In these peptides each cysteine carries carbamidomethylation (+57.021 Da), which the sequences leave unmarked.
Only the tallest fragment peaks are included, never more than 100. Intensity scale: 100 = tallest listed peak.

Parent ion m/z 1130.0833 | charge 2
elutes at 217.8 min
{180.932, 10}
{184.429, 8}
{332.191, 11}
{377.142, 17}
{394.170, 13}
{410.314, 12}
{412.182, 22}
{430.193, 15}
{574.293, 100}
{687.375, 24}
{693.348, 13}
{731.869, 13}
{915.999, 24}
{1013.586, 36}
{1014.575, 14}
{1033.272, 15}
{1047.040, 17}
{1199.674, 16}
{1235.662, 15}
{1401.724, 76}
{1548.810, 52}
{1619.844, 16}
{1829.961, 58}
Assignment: SGPTSPLAFSDSVLNVINQNAK
Estimated confidence: 90%
Formula: C98H159N27O34
Precursor error: -1.0 ppm
Cleavages seen: 9 of 21
From protein: Telomere-associated protein RIF1 (RIF1, Q5UIP0)
Position in protein: 616-637
Precursor neutral mass: 2258.152 Da
Peak assignments:
* 574.293 = y5
* 1401.724 = y13
* 1829.961 = y17
* 1548.810 = y14
* 1013.586 = y9
* 687.375 = y6
* 412.182 = b5-H2O
* 1619.844 = y15
* 1199.674 = y11
* 430.193 = b5
* 693.348 = b8-H2O
* 332.191 = y3

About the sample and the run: The sample originates from Homo sapiens. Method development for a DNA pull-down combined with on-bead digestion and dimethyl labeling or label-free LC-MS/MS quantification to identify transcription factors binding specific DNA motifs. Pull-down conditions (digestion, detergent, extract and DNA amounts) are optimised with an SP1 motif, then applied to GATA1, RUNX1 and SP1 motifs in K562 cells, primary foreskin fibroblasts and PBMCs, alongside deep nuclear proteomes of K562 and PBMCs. Sample conditions: strain: K562; treatment: none (nuclear proteome); extract: nuclear extract, FASP digest; method: label-free, SAX fractionation; fraction: SAX pH 5. Fragmented by HCD.